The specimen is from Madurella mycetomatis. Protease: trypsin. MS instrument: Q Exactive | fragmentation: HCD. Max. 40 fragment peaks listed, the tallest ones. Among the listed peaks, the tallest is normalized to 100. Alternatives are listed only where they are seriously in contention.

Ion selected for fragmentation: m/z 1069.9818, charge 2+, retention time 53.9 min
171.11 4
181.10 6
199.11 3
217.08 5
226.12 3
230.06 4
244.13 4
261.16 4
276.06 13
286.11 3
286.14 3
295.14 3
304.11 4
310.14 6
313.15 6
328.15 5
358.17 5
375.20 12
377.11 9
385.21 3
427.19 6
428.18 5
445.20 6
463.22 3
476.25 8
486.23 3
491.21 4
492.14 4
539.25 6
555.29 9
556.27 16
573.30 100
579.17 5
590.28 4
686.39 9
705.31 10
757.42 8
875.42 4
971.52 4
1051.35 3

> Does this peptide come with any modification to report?
Affirmative: carbamidomethylation on C1.

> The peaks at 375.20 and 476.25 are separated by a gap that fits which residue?
Delta = 101.05; match: threonine (T) (residue mass 101.05).

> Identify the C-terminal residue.
Lysine (K)

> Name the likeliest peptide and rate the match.
C(+57.02)DTDSPTEYVDVAIPTNNK
Chance of being right: 99%
Close rivals: none found

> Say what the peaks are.
y_5 (573.30); y_5-NH3 (556.27); b_2 (276.06); y_3 (375.20); int(PTEYVD) (705.31); y_5-H2O (555.29); y_6 (686.39); b_3 (377.11); y_4 (476.25); y_7 (757.42); int(PTN) (313.15); int(PT-H2O) (181.10); int(PTNN) (427.19); int(PTE-H2O) (310.14); y_3-NH3 (358.17); int(PTE) (328.15); b_5 (579.17); int(DT) (217.08); int(PTEY) (491.21); y_2-NH3 (244.13); b_4 (492.14); y_9 (971.52); y_2 (261.16); int(TDS) (304.11); int(PTEYV) (590.28); int(VA) (171.11); int(PT) (199.11); int(SPT) (286.14); int(TDS-H2O) (286.11); int(VDVA) (385.21); int(PTN-H2O) (295.14)